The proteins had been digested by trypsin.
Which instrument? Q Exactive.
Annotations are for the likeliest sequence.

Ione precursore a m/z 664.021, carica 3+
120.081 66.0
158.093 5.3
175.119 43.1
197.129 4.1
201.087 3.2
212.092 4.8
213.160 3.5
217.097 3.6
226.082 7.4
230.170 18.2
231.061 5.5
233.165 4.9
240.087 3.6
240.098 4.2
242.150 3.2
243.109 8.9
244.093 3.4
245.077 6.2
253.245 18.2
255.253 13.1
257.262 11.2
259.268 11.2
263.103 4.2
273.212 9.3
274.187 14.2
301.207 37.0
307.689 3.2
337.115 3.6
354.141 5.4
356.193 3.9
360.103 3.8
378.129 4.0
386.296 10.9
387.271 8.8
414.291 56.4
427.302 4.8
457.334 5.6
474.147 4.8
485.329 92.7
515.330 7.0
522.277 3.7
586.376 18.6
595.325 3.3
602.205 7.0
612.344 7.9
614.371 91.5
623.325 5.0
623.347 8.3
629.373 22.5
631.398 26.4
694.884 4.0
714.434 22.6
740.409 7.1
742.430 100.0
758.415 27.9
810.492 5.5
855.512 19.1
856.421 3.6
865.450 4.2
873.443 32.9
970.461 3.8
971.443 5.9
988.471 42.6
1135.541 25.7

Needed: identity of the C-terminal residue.
R (arginine).

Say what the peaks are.
175.119 y1 +R, 274.187 y2 +V, 387.271 y3 +L, 515.330 y4 +Q, 629.373 y5 +N, 758.415 y6 +E, 873.443 y7 +D, 988.471 y8 +D, 1135.541 y9 +F, 301.207 b1 +(tmt)-A, 414.291 b2 +L, 485.329 b3 +A, 614.371 b4 +E, 742.430 b5 +Q, 855.512 b6 +L, 158.093 y1-NH3, 612.344 y5-NH3, 740.409 y6-H2O, 856.421 y7-NH3, 970.461 y8-H2O, 971.443 y8-NH3, 273.212 a1, 386.296 a2, 457.334 a3, 586.376 a4, 714.434 a5, 201.087 internal-AE, 213.160 internal-LV, 226.082 internal-EN-H2O, 231.061 internal-DD, 242.150 internal-QL, 243.109 internal-NQ, 244.093 internal-EN, 245.077 internal-DE, 263.103 internal-FD, 356.193 internal-NQL, 360.103 internal-DDE, 378.129 internal-FDD, 474.147 internal-DDEN, 120.081 imm. F, 230.170 tag ion

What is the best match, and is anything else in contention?
(tmt)-ALAEQLFDDENQLVR
Confidence: firm

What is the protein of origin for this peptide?
Chaperone protein ClpB1 (KIW84_041583, A0A9D4XD03, Pisum sativum), residues 621 to 635; it is shared, with other genes numbering 1.

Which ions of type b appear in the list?
b1, b2, b3, b4, b5 and b6.

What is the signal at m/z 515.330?
Assignment for m/z 515.330: y4, i.e. the last 4 residues (QLVR), charge 1+.